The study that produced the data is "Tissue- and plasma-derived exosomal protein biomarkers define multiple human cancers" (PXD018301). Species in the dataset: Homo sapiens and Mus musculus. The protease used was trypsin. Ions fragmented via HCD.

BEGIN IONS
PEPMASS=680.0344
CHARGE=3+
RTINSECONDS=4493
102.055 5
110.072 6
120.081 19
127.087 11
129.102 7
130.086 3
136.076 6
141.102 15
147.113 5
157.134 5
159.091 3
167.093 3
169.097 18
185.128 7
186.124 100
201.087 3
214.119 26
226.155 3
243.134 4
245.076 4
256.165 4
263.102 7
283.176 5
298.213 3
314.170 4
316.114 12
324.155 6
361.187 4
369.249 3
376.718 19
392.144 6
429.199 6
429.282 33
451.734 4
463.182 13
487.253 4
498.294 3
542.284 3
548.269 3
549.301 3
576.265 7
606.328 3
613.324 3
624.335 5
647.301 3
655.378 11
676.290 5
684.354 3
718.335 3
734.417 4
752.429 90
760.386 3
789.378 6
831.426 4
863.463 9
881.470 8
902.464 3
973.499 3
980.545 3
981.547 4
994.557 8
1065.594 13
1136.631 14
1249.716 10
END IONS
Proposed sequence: NVFDEAILAALEPPEPK[+57.0215]K
How sure: favoured
Ions assigned:
102.06,E immonium
120.08,F immonium
129.10,y1-H2O
130.09,y1-NH3
147.11,y1
157.13,internal AI-CO
185.13,internal AI
186.12,a2
201.09,internal EA
214.12,b2
243.13,internal LE
245.08,internal DE
256.17,internal LAA
263.10,internal FD
283.18,internal PK[+57.0215]
298.21,internal AIL
314.17,internal EAI
316.11,internal DEA
324.16,internal EPP
361.19,b3
369.25,internal AILA
376.72,y6++
392.14,internal FDE
429.20,internal DEAI
429.28,y3
463.18,internal FDEA
606.33,internal PPEPK[+57.0215]
655.38,y5
676.29,b6
734.42,y6-H2O
752.43,y6
789.38,b7
863.46,y7-H2O
881.47,y7
902.46,b8
973.50,b9
994.56,y8
1065.59,y9
1136.63,y10
1249.72,y11